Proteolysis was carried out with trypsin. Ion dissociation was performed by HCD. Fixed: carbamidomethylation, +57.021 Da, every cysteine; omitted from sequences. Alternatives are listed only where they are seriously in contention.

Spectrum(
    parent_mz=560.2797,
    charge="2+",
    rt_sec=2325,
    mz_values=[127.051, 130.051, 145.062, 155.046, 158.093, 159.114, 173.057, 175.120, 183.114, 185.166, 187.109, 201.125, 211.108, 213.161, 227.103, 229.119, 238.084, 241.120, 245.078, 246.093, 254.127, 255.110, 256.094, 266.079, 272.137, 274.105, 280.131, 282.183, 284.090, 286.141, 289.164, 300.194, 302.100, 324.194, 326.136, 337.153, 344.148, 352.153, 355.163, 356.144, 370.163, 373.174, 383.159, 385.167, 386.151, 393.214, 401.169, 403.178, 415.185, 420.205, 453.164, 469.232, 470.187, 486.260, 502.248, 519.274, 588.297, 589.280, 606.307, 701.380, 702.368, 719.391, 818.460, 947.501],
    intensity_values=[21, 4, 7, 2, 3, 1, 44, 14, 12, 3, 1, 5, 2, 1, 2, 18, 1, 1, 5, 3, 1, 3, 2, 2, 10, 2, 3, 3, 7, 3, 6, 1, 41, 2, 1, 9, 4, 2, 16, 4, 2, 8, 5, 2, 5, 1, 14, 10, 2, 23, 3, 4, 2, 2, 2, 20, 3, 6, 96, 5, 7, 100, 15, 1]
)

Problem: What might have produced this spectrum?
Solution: GN[Deamidated]EVISVMNR [firm, 99%]

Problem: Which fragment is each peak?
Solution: 145.06 (a2), 155.05 (b2-H2O), 158.09 (y1-NH3), 159.11 (internal SV-CO), 173.06 (b2), 175.12 (y1), 183.11 (internal IS-H2O), 185.17 (internal VI-CO), 187.11 (internal SV), 201.13 (internal IS), 211.11 (internal EV-H2O), 213.16 (internal VI), 229.12 (internal EV), 245.08 (internal N[Deamidated]E), 246.09 (internal MN), 272.14 (y2-NH3), 274.11 (a3), 282.18 (internal VIS-H2O), 284.09 (b3-H2O), 289.16 (y2), 300.19 (internal VIS), 302.10 (b3), 326.14 (internal N[Deamidated]EV-H2O), 344.15 (internal N[Deamidated]EV), 373.17 (a4), 383.16 (b4-H2O), 401.17 (b4), 403.18 (y3-NH3), 420.21 (y3), 502.25 (y4-NH3), 519.27 (y4), 588.30 (y5-H2O), 589.28 (y5-NH3), 606.31 (y5), 701.38 (y6-H2O), 702.37 (y6-NH3), 719.39 (y6), 818.46 (y7), 947.50 (y8)